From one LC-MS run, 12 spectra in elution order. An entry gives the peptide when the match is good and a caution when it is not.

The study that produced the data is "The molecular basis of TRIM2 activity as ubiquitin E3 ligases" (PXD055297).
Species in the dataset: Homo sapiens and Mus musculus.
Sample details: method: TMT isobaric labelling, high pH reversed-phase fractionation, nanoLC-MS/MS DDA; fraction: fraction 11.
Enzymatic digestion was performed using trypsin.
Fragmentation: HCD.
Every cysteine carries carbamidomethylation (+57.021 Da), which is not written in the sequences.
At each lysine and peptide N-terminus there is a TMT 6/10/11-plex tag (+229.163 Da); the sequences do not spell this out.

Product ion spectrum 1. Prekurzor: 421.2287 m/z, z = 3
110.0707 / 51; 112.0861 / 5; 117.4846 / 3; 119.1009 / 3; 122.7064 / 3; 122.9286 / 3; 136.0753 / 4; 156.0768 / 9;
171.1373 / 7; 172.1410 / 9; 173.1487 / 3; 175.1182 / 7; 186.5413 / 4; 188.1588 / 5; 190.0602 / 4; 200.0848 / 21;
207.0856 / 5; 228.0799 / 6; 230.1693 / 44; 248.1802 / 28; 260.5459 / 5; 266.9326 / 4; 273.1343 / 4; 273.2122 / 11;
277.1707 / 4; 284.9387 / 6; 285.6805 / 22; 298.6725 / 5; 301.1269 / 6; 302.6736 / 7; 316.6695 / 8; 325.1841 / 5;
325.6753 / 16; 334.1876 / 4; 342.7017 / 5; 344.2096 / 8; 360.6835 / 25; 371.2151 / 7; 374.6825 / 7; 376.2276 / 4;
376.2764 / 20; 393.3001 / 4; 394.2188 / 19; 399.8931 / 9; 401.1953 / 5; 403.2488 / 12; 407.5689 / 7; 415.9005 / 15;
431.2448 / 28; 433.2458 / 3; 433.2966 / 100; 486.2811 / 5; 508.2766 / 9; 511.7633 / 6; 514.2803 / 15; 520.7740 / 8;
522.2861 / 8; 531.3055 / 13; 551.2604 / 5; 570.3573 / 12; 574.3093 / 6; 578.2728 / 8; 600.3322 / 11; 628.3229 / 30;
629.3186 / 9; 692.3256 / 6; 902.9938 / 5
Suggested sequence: NSM(+15.99)NHGK
Estimated confidence: firm
Elemental formula: C46[13C]8H90N14[15N]2O16S | Matched intensity: 50% | Cleavages seen: 6 of 6 | Residues whose order the peaks leave open: none
Peak identities:
110.07 imm(H)
230.17 tag ion
277.17 y3-NH3 2+
285.68 y3 2+
334.19 y4-NH3 2+
342.70 y4 2+
344.21 b1
376.28 y1
399.89 parent-CH4SO 3+
403.25 a2
431.24 b2
433.30 y2
514.28 b3-CH4SO
570.36 y3
578.27 b3
628.32 b4-CH4SO
692.33 b4

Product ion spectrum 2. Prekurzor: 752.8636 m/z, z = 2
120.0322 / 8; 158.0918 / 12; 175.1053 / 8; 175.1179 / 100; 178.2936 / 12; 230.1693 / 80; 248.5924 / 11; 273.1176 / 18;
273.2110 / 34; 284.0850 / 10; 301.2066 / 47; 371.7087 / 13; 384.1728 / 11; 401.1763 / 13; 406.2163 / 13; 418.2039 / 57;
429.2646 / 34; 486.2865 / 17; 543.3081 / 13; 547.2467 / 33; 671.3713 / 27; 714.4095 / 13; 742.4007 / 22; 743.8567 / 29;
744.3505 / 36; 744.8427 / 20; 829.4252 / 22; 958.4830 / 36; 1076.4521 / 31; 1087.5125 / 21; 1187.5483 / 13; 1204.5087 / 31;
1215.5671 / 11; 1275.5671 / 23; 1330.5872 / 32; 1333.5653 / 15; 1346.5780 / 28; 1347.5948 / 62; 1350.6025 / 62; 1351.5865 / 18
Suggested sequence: AQGGQASEEGADR
Estimated confidence: firm
Elemental formula: C56[13C]4H98N19[15N]O25 | Matched intensity: 70% | Cleavages seen: 11 of 12 | Taxon: Mus musculus | Residues whose order the peaks leave open: G10-A11
Peak identities:
158.09 y1-NH3
175.12 y1
230.17 tag ion
273.12 y2-NH3
273.21 a1
301.21 b1
401.18 y4-NH3
418.20 y4
429.26 b2
486.29 b3
543.31 b4
547.25 y5
671.37 b5
714.41 a6
742.40 b6
743.86 parent-H2O 2+
744.35 parent-NH3 2+
829.43 b7
958.48 b8
1076.45 y11
1087.51 b9
1204.51 y12
1215.57 b11
1330.59 b12

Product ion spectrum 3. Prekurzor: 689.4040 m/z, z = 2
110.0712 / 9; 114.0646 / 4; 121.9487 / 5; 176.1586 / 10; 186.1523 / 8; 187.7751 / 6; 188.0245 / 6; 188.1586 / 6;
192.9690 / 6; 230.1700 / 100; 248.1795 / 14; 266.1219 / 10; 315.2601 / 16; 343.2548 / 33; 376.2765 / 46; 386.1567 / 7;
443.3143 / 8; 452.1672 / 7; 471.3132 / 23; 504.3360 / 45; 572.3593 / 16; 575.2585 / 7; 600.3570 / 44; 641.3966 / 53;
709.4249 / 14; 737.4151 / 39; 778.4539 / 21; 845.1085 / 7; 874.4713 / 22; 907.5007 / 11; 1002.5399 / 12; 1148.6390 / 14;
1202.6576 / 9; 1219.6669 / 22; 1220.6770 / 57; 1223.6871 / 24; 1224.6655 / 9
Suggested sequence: LQEHHQK
Estimated confidence: firm
Elemental formula: C55[13C]8H102N16[15N]2O16 | Matched intensity: 68% | Cleavages seen: 6 of 6 | Taxon: Mus musculus | Residues whose order the peaks leave open: none
Peak identities:
110.07 imm(H)
230.17 tag ion
315.26 a1
343.25 b1
376.28 y1
443.31 a2
471.31 b2
504.34 y2
572.36 a3
600.36 b3
641.40 y3
709.42 a4
737.42 b4
778.45 y4
874.47 b5
907.50 y5
1002.54 b6

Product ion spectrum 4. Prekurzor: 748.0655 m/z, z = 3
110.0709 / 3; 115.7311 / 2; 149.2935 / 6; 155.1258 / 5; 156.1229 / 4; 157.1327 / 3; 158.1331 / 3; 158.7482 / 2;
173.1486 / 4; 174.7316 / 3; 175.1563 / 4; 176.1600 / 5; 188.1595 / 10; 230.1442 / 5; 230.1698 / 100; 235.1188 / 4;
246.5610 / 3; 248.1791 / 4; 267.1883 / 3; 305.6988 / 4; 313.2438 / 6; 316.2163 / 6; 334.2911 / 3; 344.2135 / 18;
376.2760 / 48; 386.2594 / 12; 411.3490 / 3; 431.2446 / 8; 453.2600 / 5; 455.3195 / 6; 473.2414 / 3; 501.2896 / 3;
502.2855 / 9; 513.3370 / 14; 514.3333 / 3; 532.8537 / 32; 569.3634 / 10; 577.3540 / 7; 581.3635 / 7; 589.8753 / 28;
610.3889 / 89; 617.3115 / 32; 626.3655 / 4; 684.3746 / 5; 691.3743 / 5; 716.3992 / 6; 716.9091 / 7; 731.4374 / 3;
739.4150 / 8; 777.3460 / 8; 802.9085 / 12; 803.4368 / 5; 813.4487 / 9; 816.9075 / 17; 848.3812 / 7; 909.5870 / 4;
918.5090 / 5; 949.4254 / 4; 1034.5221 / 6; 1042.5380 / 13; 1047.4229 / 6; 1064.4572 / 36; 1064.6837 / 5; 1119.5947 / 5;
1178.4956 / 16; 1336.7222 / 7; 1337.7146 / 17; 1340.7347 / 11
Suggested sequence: NSADCATDNPKPHK
Estimated confidence: firm
Elemental formula: C86[13C]12H159N24[15N]3O30S | Matched intensity: 68% | Cleavages seen: 12 of 13 | Taxon: Mus musculus | Residues whose order the peaks leave open: P10-K11
Peak identities:
110.07 imm(H)
230.17 tag ion
235.12 PH internal
305.70 y3 2+
316.22 a1
344.21 b1
376.28 y1
431.24 b2
455.32 PK internal
502.29 b3
513.34 y2
532.85 y5 2+
569.36 NPK internal
581.36 y6-NH3 2+
589.88 y6 2+
610.39 y3
617.31 b4
777.35 b5
813.45 y10 2+
816.91 b11 2+
848.38 b6
949.43 b7
1047.42 b8-NH3
1064.46 b8
1178.50 b9

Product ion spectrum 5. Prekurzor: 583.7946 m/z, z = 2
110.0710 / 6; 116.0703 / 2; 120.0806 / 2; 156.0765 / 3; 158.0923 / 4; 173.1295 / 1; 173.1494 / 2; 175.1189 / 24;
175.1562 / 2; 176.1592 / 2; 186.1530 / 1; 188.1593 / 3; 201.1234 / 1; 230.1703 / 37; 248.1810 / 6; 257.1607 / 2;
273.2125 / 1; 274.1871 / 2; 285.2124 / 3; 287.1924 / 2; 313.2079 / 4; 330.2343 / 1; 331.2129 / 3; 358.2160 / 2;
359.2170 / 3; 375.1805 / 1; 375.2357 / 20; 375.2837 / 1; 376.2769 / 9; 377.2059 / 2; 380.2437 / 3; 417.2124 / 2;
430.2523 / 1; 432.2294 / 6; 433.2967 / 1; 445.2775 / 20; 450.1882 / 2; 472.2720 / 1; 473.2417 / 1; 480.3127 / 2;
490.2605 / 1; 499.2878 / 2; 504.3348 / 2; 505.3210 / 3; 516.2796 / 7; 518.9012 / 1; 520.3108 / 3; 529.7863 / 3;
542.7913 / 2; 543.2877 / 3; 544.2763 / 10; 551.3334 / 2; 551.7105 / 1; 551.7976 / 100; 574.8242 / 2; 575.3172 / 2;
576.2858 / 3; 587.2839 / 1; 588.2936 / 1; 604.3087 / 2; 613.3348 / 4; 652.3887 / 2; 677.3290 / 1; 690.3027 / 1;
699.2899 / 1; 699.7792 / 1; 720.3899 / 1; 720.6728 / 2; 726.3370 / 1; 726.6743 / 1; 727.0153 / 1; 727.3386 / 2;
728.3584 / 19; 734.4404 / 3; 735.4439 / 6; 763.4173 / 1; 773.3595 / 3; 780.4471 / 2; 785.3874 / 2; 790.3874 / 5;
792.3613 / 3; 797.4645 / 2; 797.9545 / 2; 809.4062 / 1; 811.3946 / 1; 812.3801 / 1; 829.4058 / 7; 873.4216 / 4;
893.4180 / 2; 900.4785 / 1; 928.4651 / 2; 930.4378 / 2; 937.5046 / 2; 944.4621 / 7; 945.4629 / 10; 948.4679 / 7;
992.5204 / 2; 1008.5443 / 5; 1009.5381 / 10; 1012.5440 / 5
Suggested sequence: M(+15.99)WNDTVR
Estimated confidence: firm
Elemental formula: C47[13C]4H80N13[15N]O15S | Matched intensity: 50% | Cleavages seen: 6 of 6 | Residues whose order the peaks leave open: none
Peak identities:
158.09 y1-NH3
175.12 y1
230.17 tag ion
257.16 y2-NH3
274.19 y2
375.24 y3
377.21 b1
473.24 y4-NH3
490.26 y4
499.29 b2-CH4SO
551.80 parent-CH4SO 2+
587.28 y5-NH3
604.31 y5
613.33 b3-CH4SO
677.33 b3
728.36 b4-CH4SO
773.36 y6-NH3
790.39 y6
792.36 b4
829.41 b5-CH4SO
893.42 b5

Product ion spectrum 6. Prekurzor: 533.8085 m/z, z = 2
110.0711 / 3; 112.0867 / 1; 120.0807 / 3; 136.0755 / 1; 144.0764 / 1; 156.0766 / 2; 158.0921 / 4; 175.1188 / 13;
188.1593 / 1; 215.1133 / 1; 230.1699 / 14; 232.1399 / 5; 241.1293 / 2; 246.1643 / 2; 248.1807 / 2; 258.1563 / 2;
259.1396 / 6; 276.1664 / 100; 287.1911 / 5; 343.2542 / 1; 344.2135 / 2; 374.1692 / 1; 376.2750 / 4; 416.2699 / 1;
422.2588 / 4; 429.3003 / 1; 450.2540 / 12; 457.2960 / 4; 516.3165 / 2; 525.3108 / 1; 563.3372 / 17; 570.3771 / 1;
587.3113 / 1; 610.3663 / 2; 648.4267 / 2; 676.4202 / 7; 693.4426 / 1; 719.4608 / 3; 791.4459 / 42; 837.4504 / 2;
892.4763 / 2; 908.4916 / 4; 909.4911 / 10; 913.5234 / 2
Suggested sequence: GYIIDTR
Estimated confidence: tentative
Could also be: GYLIDTR (tentative)
Mass alone cannot separate the I and L versions.
Peak identities (top candidate):
112.09 imm(R-NH3)
136.08 imm(Y)
158.09 y1-NH3
175.12 y1
230.17 tag ion
258.16 y2-H2O
259.14 y2-NH3
276.17 y2
287.19 b1
374.17 y3-NH3
422.26 a2
450.25 b2
563.34 b3
648.43 a4
676.42 b4
791.45 b5

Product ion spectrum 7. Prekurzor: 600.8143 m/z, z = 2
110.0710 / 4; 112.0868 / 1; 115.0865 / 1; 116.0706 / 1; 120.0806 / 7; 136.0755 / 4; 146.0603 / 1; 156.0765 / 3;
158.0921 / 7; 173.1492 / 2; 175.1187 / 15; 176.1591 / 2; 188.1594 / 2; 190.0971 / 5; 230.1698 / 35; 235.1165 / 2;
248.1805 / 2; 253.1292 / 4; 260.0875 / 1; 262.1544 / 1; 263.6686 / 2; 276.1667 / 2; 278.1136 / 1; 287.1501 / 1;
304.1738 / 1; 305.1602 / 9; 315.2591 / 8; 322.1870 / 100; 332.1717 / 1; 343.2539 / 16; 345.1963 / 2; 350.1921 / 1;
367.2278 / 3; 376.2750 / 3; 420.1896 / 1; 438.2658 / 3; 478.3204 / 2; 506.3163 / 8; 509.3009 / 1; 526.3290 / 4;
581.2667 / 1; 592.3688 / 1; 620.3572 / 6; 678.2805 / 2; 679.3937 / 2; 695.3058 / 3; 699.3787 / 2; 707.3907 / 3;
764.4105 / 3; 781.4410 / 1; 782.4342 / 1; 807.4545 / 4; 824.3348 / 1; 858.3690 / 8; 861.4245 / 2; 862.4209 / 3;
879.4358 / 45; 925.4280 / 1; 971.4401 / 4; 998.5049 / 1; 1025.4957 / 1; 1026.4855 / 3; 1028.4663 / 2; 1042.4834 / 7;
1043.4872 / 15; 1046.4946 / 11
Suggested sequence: LYNSGDFR
Estimated confidence: firm
Elemental formula: C51[13C]4H82N13[15N]O16 | Matched intensity: 73% | Cleavages seen: 7 of 7 | Residues whose order the peaks leave open: none
Peak identities:
112.09 imm(R-NH3)
120.08 imm(F)
136.08 imm(Y)
158.09 y1-NH3
175.12 y1
230.17 tag ion
260.09 SGD internal
278.11 YN internal
304.17 y2-H2O
305.16 y2-NH3
315.26 a1
322.19 y2
343.25 b1
420.19 y3-NH3
478.32 a2
506.32 b2
581.27 y5
592.37 a3
620.36 b3
678.28 y6-NH3
679.39 a4
695.31 y6
707.39 b4
764.41 b5
858.37 y7
861.42 b6-H2O
862.42 b6-NH3
879.44 b6

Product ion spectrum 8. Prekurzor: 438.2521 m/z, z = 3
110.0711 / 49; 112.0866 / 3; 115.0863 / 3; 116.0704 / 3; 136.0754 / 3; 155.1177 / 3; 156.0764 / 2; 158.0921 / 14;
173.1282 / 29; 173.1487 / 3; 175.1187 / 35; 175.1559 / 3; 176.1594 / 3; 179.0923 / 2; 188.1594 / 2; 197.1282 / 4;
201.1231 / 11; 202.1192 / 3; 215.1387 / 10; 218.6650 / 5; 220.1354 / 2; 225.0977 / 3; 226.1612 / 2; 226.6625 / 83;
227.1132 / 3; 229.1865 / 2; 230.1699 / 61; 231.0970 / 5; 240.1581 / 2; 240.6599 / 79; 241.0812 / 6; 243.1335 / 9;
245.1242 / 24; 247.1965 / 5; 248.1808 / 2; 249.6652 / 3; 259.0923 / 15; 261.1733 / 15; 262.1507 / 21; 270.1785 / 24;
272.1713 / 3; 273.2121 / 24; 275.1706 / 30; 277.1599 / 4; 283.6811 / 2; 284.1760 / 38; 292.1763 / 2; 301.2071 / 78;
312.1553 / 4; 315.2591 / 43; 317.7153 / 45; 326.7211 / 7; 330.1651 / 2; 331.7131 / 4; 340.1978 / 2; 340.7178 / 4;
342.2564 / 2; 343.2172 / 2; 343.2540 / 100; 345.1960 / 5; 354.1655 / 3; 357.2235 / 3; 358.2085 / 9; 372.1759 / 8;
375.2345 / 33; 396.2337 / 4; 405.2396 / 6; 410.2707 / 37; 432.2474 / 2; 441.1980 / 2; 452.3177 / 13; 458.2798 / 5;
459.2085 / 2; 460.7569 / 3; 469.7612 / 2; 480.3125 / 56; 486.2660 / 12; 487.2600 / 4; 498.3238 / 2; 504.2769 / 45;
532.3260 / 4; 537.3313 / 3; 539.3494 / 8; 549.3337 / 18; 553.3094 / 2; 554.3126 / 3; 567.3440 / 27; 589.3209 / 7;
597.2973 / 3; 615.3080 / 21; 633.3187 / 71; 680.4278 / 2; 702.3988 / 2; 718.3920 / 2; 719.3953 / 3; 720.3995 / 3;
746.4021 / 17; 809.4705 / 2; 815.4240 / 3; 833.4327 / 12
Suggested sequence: IHSLEELSR
Estimated confidence: firm
Elemental formula: C54[13C]4H98N15[15N]O18 | Matched intensity: 69% | Cleavages seen: 8 of 8 | Taxon: Mus musculus | Residues whose order the peaks leave open: none
Peak identities:
110.07 imm(H)
112.09 imm(R-NH3)
158.09 y1-NH3
173.13 SL-CO internal
175.12 y1
201.12 SL internal
215.14 LE-CO internal
225.10 HS internal
230.17 tag ion
231.10 EE-CO internal
240.66 b2 2+
241.08 EE-H2O internal
243.13 LE internal
245.12 y2-NH3
259.09 EE internal
262.15 y2
275.17 b3-H2O 2+
284.18 b3 2+
312.16 SLE-H2O internal
315.26 a1
330.17 SLE internal
331.71 b4-H2O 2+
340.72 b4 2+
343.25 b1
354.17 LEE-H2O internal
357.22 y3-H2O
358.21 y3-NH3
372.18 LEE internal
375.23 y3
396.23 b5-H2O 2+
405.24 b5 2+
432.25 parent-H2O 3+
452.32 a2
459.21 SLEE internal
460.76 b6-H2O 2+
469.76 b6 2+
480.31 b2
486.27 y4-H2O
504.28 y4
539.35 a3
549.33 b3-H2O
567.34 b3
615.31 y5-H2O
633.32 y5
680.43 b4
746.40 y6
809.47 b5
815.42 y7-H2O
833.43 y7

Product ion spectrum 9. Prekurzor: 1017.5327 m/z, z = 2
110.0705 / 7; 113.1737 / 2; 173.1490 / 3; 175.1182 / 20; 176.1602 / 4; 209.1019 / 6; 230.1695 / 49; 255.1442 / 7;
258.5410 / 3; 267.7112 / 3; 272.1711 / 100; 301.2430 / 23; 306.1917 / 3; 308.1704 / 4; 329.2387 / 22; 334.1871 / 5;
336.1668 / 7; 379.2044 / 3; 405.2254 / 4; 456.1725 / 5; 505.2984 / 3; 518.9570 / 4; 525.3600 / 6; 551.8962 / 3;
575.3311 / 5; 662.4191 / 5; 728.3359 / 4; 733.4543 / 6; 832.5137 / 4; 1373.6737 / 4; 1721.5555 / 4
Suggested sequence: VPVHAVAFQEPENDPR
Estimated confidence: good
Elemental formula: C88[13C]4H141N24[15N]O27 | Matched intensity: 85% | Cleavages seen: 7 of 15 | Taxon: Mus musculus | Residues whose order the peaks leave open: P2-V3, A7-D14
Peak identities:
110.07 imm(H)
175.12 y1
209.10 HA internal
230.17 tag ion
255.14 y2-NH3
272.17 y2
301.24 a1
308.17 VHA internal
329.24 b1
334.19 PVH internal
405.23 PVHA internal
456.17 PEND internal
525.36 b3
575.33 PVHAVA internal
662.42 b4
733.45 b5
832.51 b6

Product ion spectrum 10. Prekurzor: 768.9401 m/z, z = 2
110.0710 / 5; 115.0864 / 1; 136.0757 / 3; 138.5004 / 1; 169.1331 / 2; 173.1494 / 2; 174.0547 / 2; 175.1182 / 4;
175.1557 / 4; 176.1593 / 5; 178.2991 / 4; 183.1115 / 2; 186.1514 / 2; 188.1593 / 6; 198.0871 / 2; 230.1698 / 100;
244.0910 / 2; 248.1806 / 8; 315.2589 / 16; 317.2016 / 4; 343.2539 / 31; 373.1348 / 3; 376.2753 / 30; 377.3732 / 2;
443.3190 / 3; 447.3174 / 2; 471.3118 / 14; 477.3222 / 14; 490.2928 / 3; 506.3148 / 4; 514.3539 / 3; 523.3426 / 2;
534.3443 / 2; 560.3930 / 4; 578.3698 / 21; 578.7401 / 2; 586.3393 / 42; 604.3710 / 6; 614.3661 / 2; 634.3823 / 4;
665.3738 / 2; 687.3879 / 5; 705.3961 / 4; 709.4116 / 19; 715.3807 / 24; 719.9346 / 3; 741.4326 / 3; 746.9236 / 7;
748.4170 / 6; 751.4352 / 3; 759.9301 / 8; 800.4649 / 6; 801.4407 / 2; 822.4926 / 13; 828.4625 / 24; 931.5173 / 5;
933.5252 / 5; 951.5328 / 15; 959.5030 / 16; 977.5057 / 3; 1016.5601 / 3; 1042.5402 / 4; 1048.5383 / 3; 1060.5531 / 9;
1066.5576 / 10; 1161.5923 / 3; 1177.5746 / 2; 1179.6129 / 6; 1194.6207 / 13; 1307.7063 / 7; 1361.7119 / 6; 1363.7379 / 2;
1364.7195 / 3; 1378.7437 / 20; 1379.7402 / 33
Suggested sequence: LQDELMTTK
Estimated confidence: firm
Elemental formula: C61[13C]8H119N13[15N]2O21S | Matched intensity: 67% | Cleavages seen: 8 of 8 | Taxon: Mus musculus | Residues whose order the peaks leave open: none
Peak identities:
230.17 tag ion
244.09 QD internal
315.26 a1
343.25 b1
373.13 QDE internal
376.28 y1
443.32 a2
471.31 b2
477.32 y2
578.37 y3
586.34 b3
687.39 a4
709.41 y4
715.38 b4
759.93 parent-H2O 2+
800.46 a5
822.49 y5
828.46 b5
933.53 y6-H2O
951.53 y6
959.50 b6
1042.54 b7-H2O
1060.55 b7
1066.56 y7
1161.59 b8
1194.62 y8

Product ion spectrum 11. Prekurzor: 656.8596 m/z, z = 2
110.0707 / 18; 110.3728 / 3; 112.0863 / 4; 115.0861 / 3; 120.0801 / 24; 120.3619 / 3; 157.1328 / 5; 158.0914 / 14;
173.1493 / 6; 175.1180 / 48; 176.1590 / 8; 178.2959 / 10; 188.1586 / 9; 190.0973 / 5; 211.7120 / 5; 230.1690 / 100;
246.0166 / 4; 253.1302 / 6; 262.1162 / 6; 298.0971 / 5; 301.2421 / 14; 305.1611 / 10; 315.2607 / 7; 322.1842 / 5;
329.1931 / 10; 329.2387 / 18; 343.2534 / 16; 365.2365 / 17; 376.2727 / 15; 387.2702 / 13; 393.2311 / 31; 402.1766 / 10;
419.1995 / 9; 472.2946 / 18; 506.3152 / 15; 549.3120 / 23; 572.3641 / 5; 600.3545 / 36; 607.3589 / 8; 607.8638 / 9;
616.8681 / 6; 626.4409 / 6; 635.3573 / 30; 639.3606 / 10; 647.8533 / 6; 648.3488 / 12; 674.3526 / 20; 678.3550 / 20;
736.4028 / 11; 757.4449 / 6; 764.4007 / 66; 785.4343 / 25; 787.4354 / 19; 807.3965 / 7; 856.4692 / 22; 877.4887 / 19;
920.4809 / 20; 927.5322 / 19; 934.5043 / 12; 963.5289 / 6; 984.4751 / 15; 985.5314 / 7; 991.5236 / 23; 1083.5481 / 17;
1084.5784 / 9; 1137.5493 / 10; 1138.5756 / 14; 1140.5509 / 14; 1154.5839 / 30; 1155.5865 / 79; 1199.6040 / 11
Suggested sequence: YLEELNFR
Estimated confidence: firm
Elemental formula: C58[13C]4H94N13[15N]O17 | Matched intensity: 46% | Cleavages seen: 7 of 7 | Residues whose order the peaks leave open: none
Peak identities:
112.09 imm(R-NH3)
120.08 imm(F)
158.09 y1-NH3
175.12 y1
230.17 tag ion
305.16 y2-NH3
322.18 y2
365.24 a1
393.23 b1
419.20 y3-NH3
506.32 b2
549.31 y4
607.36 a3
635.36 b3
647.85 parent-H2O 2+
648.35 parent-NH3 2+
678.36 y5
736.40 a4
764.40 b4
807.40 y6
877.49 b5
920.48 y7
963.53 a6
991.52 b6

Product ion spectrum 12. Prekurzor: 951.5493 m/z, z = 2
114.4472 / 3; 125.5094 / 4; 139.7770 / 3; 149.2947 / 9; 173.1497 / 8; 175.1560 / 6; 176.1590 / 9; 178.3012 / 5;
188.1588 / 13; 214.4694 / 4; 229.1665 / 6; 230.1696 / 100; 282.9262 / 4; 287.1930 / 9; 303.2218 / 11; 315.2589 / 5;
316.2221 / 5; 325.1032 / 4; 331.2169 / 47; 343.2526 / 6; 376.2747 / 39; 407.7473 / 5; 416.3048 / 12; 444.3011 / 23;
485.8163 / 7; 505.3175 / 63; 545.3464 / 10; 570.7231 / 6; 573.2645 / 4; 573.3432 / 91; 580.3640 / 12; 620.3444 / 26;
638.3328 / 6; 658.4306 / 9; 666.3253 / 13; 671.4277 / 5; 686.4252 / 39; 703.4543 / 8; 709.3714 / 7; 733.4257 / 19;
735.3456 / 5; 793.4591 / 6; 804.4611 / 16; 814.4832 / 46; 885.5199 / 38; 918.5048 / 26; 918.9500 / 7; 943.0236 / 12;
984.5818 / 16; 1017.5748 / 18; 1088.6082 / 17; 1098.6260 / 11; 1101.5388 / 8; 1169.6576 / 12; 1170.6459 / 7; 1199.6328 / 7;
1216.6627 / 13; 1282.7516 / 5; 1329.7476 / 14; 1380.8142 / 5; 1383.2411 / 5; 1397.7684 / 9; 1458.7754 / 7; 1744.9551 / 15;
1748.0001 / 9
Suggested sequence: TIEIQAVNALDEK
Estimated confidence: firm
Elemental formula: C78[13C]8H146N18[15N]2O27 | Matched intensity: 76% | Cleavages seen: 12 of 12 | Taxon: Mus musculus | Residues whose order the peaks leave open: none
Peak identities:
230.17 tag ion
303.22 a1
331.22 b1
376.27 y1
416.30 a2
444.30 b2
505.32 y2
545.35 a3
573.34 b3
620.34 y3
658.43 a4
686.43 b4
733.43 y4
804.46 y5
814.48 b5
885.52 b6
918.50 y6
943.02 parent-NH3 2+
984.58 b7
1017.57 y7
1088.61 y8
1098.63 b8
1169.66 b9
1199.63 y9-NH3
1216.66 y9
1282.75 b10
1329.75 y10
1397.77 b11
1458.78 y11